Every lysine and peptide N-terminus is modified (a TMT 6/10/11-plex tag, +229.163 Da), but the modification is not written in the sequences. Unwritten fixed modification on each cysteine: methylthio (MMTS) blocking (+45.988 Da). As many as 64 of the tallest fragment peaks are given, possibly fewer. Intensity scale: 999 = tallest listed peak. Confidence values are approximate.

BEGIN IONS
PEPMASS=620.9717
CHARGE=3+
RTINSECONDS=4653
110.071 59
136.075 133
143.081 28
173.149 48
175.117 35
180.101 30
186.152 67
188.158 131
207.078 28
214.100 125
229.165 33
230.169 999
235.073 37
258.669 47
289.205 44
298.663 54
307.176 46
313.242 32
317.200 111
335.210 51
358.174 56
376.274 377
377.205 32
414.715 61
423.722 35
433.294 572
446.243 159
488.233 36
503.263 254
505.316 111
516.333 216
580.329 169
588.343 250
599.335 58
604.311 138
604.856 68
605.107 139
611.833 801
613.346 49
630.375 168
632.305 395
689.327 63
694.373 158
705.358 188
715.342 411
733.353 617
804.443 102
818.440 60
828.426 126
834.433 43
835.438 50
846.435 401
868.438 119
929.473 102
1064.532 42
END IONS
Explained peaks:
230.169  tag ion
733.353  b5
433.294  y2
715.342  b5-H2O
846.435  b6
632.305  b4
376.274  y1
503.263  b3
516.333  y3-CH4SO
705.358  a5
580.329  y3
630.375  y4-CH4SO
446.243  b2
694.373  y4
604.311  a4
828.426  b6-H2O
868.438  y6
317.200  b1
929.473  b7-CH4SO
818.440  a6
289.205  a1
235.073  internal-M[Oxidation]S
207.078  internal-M[Oxidation]S-CO
Top hit: SEGETIM[Oxidation]SSNM[Oxidation]GK
Assignment confidence: 99%
Molecular formula: C69[13C]8H131N17[15N]2O29S2 | Calculated monoisotopic mass: 1859.9011 Da | Precursor mass error: -4.2 ppm | Share of listed intensity explained: 67% | Precursor neutral mass: 1859.893 Da | Order not shown by the fragments: none

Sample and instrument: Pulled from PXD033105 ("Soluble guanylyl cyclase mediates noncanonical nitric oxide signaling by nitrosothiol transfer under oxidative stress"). The study's record names Mus musculus and Rattus norvegicus. Cleavage enzyme: trypsin. Data acquired on Q Exactive HF.